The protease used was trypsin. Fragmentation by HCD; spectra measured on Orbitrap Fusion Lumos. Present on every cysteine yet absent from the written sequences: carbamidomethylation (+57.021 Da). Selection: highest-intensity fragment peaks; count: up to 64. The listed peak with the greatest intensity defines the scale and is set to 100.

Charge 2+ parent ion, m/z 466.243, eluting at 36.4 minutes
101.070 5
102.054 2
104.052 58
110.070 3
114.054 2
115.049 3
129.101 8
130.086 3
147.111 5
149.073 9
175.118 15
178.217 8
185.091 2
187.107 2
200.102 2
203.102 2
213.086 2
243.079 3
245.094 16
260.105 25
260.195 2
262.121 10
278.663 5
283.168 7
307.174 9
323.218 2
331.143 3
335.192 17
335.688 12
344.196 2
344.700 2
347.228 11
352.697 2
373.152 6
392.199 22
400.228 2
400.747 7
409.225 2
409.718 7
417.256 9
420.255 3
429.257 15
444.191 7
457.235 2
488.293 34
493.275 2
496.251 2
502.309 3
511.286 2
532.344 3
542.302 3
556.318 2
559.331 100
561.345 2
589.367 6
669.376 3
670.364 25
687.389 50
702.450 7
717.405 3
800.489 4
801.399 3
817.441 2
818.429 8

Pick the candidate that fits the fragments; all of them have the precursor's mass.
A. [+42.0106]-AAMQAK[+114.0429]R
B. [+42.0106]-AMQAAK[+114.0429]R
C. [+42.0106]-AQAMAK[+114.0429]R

Answer: B
Compare the matched b and y ions: 8 for A, 12 for B and 7 for C.

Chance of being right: 0.99
Peak identities:
- imm Q, 101.070
- imm M, 104.052
- b1, 114.054
- y1, 175.118
- int(QA), 200.102
- b2, 245.094
- int(MQ), 260.105
- int(MQA), 331.143
- y5-NH3++, 335.688
- y5++, 344.196
- b3, 373.152
- y2-NH3, 400.228
- y6++, 409.718
- y2, 417.256
- b4, 444.191
- parent-H2O++, 457.235
- y3, 488.293
- y4-NH3, 542.302
- y4, 559.331
- y5-NH3, 670.364
- y5, 687.389
- y6-NH3, 801.399
- y6, 818.429